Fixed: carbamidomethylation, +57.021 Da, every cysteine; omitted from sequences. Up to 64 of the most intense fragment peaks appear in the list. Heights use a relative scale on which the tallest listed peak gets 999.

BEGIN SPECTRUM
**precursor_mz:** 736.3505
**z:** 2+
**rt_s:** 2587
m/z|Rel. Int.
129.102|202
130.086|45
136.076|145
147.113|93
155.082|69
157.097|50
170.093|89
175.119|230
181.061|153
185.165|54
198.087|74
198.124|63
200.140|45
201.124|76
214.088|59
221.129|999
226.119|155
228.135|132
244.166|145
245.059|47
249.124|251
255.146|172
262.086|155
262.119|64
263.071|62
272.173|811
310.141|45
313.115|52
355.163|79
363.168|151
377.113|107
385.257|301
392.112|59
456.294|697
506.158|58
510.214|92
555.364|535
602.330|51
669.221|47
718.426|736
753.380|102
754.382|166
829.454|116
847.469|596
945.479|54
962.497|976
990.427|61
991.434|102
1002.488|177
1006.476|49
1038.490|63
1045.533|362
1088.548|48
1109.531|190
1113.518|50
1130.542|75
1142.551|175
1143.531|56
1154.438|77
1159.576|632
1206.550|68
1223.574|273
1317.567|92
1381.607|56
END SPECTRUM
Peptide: TFNM[+15.9949]DEYVAIPR
Estimated probability: 99%
Elemental formula: C65H98N16O21S | Error: +3.5 ppm | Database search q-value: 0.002 | Precursor neutral mass: 1470.686 Da | Residues the ladder does not order: T1-F2
Fragment ions: immonium Y = 136.08; y1 = 175.12; a2 = 221.13; b2 = 249.12; y2-NH3 = 255.15; internal NM[+15.9949] = 262.09; internal FN = 262.12; internal M[+15.9949]D = 263.07; y2 = 272.17; b3 = 363.17; internal NM[+15.9949]D = 377.11; y3 = 385.26; internal M[+15.9949]DE = 392.11; y4 = 456.29; internal NM[+15.9949]DE = 506.16; y5 = 555.36; y6 = 718.43; y7-H2O = 829.45; y7 = 847.47; y8 = 962.50; y9-CH4SO = 1045.53; y9 = 1109.53; y10-CH4SO = 1159.58; y10-NH3 = 1206.55; y10 = 1223.57

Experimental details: Digestion protease: trypsin. Source instrument: Orbitrap Fusion Lumos.